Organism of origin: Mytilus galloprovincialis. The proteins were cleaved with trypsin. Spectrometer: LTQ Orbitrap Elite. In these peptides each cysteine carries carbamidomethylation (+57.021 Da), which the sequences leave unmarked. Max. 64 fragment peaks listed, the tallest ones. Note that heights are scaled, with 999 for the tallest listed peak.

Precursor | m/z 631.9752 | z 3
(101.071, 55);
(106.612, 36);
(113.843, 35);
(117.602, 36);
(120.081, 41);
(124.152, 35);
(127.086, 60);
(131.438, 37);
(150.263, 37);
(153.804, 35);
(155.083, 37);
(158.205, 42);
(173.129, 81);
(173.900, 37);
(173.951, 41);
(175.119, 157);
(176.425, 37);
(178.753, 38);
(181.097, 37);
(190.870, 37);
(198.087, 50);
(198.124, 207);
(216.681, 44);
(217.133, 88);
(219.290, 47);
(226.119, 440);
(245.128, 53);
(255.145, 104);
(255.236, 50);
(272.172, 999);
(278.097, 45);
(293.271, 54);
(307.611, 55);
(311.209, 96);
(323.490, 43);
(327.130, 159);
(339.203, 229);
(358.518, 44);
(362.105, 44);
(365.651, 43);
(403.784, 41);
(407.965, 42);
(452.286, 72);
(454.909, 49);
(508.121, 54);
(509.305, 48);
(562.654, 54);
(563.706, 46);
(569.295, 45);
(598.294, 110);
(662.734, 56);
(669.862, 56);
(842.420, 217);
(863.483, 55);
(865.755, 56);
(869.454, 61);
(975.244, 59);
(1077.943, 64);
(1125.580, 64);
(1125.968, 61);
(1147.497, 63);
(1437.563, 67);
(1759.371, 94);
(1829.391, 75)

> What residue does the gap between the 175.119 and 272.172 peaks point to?
They sit 97.053 apart, and that matches proline (P) (residue mass 97.053).

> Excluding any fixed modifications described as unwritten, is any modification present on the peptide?
Yes. To be listed: an acetaldehyde adduct on the N-terminus.

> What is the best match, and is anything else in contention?
[Delta:H(2)C(2)]-QALLGGGDAQDPFPNDPR
Estimated probability: 0.90

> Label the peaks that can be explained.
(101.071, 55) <Imm-Q>;
(106.612, 36) <?>;
(113.843, 35) <?>;
(117.602, 36) <?>;
(120.081, 41) <Imm-F>;
(124.152, 35) <?>;
(127.086, 60) <a1>;
(131.438, 37) <?>;
(150.263, 37) <?>;
(153.804, 35) <?>;
(155.083, 37) <b1>;
(158.205, 42) <?>;
(173.129, 81) <?>;
(173.900, 37) <?>;
(173.951, 41) <?>;
(175.119, 157) <y1>;
(176.425, 37) <?>;
(178.753, 38) <?>;
(181.097, 37) <?>;
(190.870, 37) <?>;
(198.087, 50) <?>;
(198.124, 207) <a2>;
(216.681, 44) <?>;
(217.133, 88) <internal PF-28>;
(219.290, 47) <?>;
(226.119, 440) <b2>;
(245.128, 53) <internal PF>;
(255.145, 104) <y2-17>;
(255.236, 50) <?>;
(272.172, 999) <y2>;
(278.097, 45) <?>;
(293.271, 54) <?>;
(307.611, 55) <?>;
(311.209, 96) <a3>;
(323.490, 43) <?>;
(327.130, 159) <internal PND>;
(339.203, 229) <b3>;
(358.518, 44) <?>;
(362.105, 44) <?>;
(365.651, 43) <?>;
(403.784, 41) <?>;
(407.965, 42) <?>;
(452.286, 72) <b4>;
(454.909, 49) <?>;
(508.121, 54) <?>;
(509.305, 48) <b5>;
(562.654, 54) <?>;
(563.706, 46) <?>;
(569.295, 45) <?>;
(598.294, 110) <y5>;
(662.734, 56) <?>;
(669.862, 56) <?>;
(842.420, 217) <y7>;
(863.483, 55) <?>;
(865.755, 56) <?>;
(869.454, 61) <?>;
(975.244, 59) <?>;
(1077.943, 64) <?>;
(1125.580, 64) <?>;
(1125.968, 61) <?>;
(1147.497, 63) <?>;
(1437.563, 67) <?>;
(1759.371, 94) <?>;
(1829.391, 75) <?>

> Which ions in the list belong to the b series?
b1, b2, b3, b4 and b5.